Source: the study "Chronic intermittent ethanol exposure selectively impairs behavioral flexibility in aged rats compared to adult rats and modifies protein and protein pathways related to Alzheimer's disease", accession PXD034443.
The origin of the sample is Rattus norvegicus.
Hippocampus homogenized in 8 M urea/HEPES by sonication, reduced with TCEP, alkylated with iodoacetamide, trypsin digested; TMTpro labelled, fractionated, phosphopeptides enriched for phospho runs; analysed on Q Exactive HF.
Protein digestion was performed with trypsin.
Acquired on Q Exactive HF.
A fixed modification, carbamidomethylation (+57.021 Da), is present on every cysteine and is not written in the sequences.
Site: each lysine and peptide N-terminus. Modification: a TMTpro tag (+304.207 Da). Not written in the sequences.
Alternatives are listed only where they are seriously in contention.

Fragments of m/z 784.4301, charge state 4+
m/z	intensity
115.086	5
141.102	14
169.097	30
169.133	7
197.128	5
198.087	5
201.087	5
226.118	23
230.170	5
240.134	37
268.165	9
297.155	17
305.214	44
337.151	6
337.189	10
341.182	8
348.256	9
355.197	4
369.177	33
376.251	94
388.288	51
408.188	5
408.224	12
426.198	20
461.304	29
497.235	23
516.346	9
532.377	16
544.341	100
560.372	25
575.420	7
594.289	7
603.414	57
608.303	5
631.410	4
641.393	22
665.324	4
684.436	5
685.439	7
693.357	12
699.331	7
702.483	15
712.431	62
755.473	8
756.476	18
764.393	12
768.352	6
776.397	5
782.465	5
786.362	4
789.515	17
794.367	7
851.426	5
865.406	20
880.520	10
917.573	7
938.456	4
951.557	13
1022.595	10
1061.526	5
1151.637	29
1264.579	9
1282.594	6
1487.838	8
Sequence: none found
Precursor neutral mass: 3133.691 Da